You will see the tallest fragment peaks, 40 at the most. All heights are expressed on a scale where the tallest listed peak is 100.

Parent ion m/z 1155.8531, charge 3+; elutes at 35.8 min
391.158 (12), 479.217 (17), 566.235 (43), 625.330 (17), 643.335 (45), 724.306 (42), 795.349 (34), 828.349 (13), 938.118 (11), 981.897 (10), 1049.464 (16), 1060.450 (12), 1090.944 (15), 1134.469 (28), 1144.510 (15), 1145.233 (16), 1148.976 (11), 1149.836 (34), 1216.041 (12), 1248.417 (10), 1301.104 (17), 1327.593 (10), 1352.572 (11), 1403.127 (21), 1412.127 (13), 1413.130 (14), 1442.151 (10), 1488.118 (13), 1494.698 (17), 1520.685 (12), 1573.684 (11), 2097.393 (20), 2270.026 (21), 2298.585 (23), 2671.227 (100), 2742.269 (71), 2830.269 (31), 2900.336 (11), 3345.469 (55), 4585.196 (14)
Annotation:
479.217 → y5+
566.235 → y6+ +S
724.306 → y8+ +SA
795.349 → y9+ +A
1134.469 → y24++
1412.127 → y30++
643.335 → b7+
2671.227 → b28+
2742.269 → b29+ +A
2900.336 → b31+ +SA
1403.127 → y30-H2O++
625.330 → b7-H2O+
1327.593 → b28-NH3++
1442.151 → b31-NH3++
1520.685 → b33-H2O++
1149.836 → p-H2O+++
Hits:
  IQAAASTPTNATAASDANTGDRGQTNNAASASASNST (60%)

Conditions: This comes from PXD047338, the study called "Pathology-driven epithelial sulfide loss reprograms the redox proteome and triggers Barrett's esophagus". Sample origin: Homo sapiens. Conditions of this sample: material: esophageal biopsy. The protease here was trypsin. For these measurements the instrument was timsTOF Pro 2.